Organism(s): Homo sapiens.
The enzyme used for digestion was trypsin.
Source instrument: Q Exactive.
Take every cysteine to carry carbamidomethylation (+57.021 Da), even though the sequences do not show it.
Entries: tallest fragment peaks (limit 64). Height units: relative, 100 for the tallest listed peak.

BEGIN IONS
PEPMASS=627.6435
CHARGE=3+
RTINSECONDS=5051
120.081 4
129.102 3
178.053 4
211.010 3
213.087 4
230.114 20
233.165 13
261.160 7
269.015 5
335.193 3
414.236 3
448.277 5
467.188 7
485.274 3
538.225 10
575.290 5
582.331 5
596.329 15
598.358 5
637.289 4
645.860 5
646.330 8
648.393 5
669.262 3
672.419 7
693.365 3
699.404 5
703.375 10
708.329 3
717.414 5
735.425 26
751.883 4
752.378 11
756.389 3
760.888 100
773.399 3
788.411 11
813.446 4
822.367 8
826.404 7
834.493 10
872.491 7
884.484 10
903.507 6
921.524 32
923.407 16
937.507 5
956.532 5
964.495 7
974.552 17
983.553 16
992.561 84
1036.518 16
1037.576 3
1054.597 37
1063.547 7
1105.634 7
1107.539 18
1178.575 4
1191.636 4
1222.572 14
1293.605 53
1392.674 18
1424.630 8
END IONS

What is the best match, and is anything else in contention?
KVADALTNAVAHVDDMPN
Chance of being right: 99%

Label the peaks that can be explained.
213.087 y2-NH3, 230.114 y2, 414.236 b4, 467.188 int HVDD, 485.274 b5, 596.329 b12 2+, 598.358 b6, 645.860 b13 2+, 699.404 b7, 703.375 b14 2+, 751.883 b15-H2O 2+, 752.378 b15-NH3 2+, 760.888 b15 2+, 813.446 b8, 826.404 b16 2+, 884.484 b9, 983.553 b10, 1054.597 b11

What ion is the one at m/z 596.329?
That peak, m/z 596.329, is b12 2+: the first 12 residues (KVADALTNAVAH), charge 2+.